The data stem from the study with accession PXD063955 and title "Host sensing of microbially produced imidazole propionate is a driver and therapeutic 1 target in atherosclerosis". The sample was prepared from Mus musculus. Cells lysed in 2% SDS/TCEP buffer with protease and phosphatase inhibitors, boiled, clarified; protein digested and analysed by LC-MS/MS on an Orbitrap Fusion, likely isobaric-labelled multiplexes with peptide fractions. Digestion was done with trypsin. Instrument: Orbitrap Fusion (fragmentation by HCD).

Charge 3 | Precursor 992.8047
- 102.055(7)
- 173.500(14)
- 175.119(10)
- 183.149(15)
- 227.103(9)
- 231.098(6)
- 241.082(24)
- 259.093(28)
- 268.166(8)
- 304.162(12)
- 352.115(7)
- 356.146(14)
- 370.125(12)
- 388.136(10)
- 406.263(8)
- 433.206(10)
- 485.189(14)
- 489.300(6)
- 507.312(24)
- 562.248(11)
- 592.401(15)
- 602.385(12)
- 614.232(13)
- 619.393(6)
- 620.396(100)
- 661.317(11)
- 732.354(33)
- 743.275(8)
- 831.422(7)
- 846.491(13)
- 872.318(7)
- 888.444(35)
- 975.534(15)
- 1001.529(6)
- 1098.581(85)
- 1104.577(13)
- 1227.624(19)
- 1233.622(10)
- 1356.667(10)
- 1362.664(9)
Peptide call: [TMTpro]-TTIPEEEEEEEEEPIGVAVEEER (very high, 99%)
Molecular formula: C119[13C]7H199N27[15N]2O53 | Matched intensity: 93% | Measured neutral mass: 2975.392 Da | Stretches of unproven order: P4-E5
Ions assigned: {"620.396": "b3", "1098.581": "y10", "888.444": "y8", "732.354": "y6", "259.093": "int EE", "241.082": "int EE-H2O", "507.312": "b2", "1227.624": "y11", "592.401": "a3", "975.534": "b6", "356.146": "int PEE", "485.189": "int PEEE", "846.491": "b5", "1104.577": "b7", "614.232": "int PEEEE", "370.125": "int EEE-H2O", "602.385": "b3-H2O", "304.162": "y2", "562.248": "y4", "661.317": "y5", "1233.622": "b8", "175.119": "y1", "1356.667": "y12", "388.136": "int EEE", "433.206": "y3", "227.103": "int PE", "1362.664": "b9", "268.166": "int PIG", "743.275": "int PEEEEE", "406.263": "b1", "831.422": "y7", "102.055": "imm E", "1001.529": "y9", "489.300": "b2-H2O", "231.098": "int EE-CO"}